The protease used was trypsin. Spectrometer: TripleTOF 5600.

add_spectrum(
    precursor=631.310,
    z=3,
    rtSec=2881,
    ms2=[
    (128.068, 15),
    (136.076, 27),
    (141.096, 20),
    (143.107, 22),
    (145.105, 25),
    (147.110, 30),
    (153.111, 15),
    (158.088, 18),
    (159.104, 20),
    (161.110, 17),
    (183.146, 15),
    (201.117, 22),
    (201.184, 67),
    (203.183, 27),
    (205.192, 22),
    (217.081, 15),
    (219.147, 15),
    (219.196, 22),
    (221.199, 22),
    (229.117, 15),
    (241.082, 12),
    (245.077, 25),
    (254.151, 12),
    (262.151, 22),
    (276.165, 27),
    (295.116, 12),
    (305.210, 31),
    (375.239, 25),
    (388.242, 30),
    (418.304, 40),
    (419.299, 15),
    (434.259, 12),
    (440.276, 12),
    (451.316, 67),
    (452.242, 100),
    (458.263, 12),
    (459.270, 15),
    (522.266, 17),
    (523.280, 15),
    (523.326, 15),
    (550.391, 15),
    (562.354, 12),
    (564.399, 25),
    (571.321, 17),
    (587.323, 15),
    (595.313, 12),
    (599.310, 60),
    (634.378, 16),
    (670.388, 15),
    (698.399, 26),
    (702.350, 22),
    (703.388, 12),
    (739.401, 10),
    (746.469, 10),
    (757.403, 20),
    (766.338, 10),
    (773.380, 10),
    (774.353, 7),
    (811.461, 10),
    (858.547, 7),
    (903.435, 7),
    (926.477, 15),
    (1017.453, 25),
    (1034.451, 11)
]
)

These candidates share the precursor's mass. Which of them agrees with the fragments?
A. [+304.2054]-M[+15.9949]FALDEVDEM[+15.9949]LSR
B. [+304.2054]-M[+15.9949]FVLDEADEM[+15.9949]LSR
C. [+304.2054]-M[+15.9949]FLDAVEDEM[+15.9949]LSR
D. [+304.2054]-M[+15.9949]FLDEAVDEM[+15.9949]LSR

Result: B, [+304.2054]-M[+15.9949]FVLDEADEM[+15.9949]LSR. Number of matched b and y ions: 6 for A, 8 for B, 6 for C and 6 for D.

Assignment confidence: 99%
Peaks accounted for: b1 (452.242), b2 (599.310), cleaved tag (305.210), y3 (375.239), y2 (262.151), y1-NH3 (158.088), y4 (522.266), a2 (571.321), b3-CH4SO (634.378), a3 (670.388), b5 (926.477), y6 (766.338), b4 (811.461)